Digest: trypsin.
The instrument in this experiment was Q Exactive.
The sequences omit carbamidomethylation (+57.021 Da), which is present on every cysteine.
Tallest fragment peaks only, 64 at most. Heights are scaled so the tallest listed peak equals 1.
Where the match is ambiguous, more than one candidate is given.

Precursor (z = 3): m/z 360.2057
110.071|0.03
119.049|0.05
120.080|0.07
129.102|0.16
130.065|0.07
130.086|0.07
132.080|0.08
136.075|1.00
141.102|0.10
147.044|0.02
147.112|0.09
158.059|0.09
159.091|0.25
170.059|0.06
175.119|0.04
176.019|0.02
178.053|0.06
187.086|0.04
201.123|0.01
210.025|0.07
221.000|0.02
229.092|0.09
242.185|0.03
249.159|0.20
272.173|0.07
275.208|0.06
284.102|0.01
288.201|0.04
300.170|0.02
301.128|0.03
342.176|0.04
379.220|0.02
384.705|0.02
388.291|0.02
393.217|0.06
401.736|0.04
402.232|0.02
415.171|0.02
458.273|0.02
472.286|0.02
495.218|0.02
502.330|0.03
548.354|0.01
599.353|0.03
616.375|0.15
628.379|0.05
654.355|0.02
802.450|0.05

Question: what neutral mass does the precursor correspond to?
1077.595 Da. Working: subtract the proton mass 1.00728 from the m/z, then multiply by 3.

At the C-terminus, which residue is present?
It is lysine (K).

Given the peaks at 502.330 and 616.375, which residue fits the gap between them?
With a residue mass of 114.043, asparagine (N) matches the gap of 114.045.

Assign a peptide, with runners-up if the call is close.
  YLWNNIKK (high)

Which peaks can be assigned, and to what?
147.112 [y1], 275.208 [y2], 388.291 [y3], 502.330 [y4], 616.375 [y5], 802.450 [y6], 401.736 [y6^2], 458.273 [y7^2], 129.102 [y1-H2O], 130.086 [y1-NH3], 599.353 [y5-NH3], 393.217 [y6-NH3^2], 249.159 [a2], 229.092 [internal NN], 242.185 [internal IK], 272.173 [internal LW-CO], 300.170 [internal LW], 301.128 [internal WN], 342.176 [internal NNI], 415.171 [internal WNN], 136.075 [immonium Y], 159.091 [immonium W]

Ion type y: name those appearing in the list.
y1, y2, y3, y4, y5, y6 and y7.